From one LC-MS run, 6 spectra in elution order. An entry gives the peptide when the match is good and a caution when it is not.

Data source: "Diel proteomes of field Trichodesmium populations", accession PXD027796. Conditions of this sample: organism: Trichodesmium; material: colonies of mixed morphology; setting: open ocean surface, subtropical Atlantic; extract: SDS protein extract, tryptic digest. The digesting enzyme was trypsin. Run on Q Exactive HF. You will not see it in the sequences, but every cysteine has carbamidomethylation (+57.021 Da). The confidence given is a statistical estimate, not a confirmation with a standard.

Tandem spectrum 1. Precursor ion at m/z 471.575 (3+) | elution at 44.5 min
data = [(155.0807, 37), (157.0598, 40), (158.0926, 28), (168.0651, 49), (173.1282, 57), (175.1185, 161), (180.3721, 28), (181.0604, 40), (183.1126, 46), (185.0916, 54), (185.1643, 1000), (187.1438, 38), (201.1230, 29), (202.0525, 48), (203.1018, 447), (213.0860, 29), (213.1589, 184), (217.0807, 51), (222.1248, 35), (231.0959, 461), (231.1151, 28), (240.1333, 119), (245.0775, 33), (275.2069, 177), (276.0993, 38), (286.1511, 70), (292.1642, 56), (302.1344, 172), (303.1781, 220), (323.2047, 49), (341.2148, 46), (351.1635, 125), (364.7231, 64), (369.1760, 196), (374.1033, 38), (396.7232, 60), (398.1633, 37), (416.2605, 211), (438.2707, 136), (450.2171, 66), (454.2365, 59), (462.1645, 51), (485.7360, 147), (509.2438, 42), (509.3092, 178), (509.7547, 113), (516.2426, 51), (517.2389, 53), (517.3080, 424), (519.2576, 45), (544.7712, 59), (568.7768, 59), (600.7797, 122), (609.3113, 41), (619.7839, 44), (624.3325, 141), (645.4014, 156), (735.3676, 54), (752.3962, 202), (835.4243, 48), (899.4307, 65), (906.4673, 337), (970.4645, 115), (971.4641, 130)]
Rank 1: LVTEAM[Oxidation]QDAYKK (confidence 0.99)
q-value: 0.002
Fragment matches:
a2: 185.1643
b2: 213.1589
y2: 275.2069
internal-TEA: 302.1344
y3: 438.2707
y7^2: 450.2171
internal-AM[Oxidation]QD: 462.1645
y8^2: 485.7360
y4: 509.3092
y10^2: 600.7797
y5: 624.3325
y6-17: 735.3676
y6: 752.3962
y7-64: 835.4243
y7: 899.4307
y8-64: 906.4673
y8: 970.4645
y8+i: 971.4641

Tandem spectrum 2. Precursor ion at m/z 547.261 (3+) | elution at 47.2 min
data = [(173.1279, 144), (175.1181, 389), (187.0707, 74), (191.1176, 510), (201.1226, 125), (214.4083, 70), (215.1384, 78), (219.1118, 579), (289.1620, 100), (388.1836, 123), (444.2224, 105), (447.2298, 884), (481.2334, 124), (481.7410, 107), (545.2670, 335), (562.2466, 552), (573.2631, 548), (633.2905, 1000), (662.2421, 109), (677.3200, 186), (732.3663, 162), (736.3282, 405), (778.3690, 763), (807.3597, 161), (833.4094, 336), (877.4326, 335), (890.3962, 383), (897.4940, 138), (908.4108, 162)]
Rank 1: KGSN[Deamidated]GQYATVADSANR (confidence 0.90); alternatively KGSNGQ[Deamidated]YATVADSANR (confidence 0.05)
The peaks do not settle the modification site.
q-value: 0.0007
Fragment matches, taking the likeliest candidate:
internal-TV-28: 173.1279
y1: 175.1181
internal-AD: 187.0707
internal-TV: 201.1226
y2: 289.1620
b4: 388.1836
y9-17^2: 444.2224
y4: 447.2298
a6: 545.2670
b6: 573.2631
y6: 633.2905
y7: 732.3663
b7: 736.3282
b8: 807.3597
y8: 833.4094
b9-18: 890.3962
b9: 908.4108

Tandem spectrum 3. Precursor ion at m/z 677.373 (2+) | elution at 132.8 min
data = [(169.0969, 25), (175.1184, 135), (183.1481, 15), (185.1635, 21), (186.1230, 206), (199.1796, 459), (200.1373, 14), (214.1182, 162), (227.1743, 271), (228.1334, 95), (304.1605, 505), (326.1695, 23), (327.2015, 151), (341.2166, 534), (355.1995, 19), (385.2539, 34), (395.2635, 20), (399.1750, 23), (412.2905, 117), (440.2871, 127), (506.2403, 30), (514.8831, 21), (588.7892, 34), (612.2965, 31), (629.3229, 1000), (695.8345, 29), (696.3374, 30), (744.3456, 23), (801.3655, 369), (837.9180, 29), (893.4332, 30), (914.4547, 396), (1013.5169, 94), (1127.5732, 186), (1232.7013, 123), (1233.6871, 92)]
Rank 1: IINVIGDPIDER (confidence 0.99)
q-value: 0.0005
Fragment matches:
y1: 175.1184
internal-NV-28: 186.1230
a2: 199.1796
internal-IN-28: 200.1373
internal-NV: 214.1182
b2: 227.1743
internal-IN: 228.1334
y2: 304.1605
internal-DPI: 326.1695
internal-INV: 327.2015
b3: 341.2166
a4: 412.2905
b4: 440.2871
y5-17: 612.2965
y5: 629.3229
y6: 744.3456
y7: 801.3655
y8: 914.4547
y9: 1013.5169
y10: 1127.5732

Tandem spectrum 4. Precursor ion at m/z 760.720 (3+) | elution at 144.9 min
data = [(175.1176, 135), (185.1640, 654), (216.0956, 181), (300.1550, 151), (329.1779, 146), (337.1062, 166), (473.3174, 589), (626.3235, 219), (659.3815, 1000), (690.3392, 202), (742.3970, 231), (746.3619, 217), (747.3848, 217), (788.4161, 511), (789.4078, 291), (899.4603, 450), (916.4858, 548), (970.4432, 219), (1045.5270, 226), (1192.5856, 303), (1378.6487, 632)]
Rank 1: VLKDEGFIGEFEQEGEGIK[Formyl]K (confidence 0.40)
Fragment matches:
a2: 185.1640
internal-IGE: 300.1550
y4: 473.3174
y6: 659.3815
y13^2: 746.3619
y7: 788.4161
b7: 789.4078
y8-17: 899.4603
y8: 916.4858
y17^2: 970.4432
y9: 1045.5270
y10: 1192.5856
y12: 1378.6487

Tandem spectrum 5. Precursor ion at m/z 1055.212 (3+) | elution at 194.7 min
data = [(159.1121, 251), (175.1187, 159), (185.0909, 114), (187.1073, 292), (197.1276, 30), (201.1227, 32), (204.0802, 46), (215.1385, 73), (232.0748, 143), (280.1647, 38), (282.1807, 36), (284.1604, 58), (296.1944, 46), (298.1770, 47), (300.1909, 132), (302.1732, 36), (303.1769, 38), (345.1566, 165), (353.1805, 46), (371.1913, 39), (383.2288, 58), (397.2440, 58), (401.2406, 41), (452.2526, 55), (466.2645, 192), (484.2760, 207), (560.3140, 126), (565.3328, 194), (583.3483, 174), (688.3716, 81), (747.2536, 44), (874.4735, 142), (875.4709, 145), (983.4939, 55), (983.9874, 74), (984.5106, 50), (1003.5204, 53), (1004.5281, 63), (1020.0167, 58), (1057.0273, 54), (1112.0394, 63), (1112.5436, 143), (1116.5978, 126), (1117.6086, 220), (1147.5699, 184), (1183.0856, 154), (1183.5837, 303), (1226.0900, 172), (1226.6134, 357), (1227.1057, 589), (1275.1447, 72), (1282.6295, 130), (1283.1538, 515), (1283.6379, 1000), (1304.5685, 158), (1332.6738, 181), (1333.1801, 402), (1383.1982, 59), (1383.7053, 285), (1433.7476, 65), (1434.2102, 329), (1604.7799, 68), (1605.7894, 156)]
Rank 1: not identified

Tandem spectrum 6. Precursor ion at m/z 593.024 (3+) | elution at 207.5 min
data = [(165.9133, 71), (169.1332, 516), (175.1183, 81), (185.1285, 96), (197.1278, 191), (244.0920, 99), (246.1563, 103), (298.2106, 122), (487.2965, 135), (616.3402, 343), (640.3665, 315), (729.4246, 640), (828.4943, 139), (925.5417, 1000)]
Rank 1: IALVQDLVPVLE[Methyl]QVAR (confidence 0.40)
Fragment matches:
internal-VP-28: 169.1332
y1: 175.1183
b2: 185.1285
internal-VP: 197.1278
internal-QD: 244.0920
y2: 246.1563
b3: 298.2106
y5: 616.3402
b6: 640.3665
y6: 729.4246
y7: 828.4943
y8: 925.5417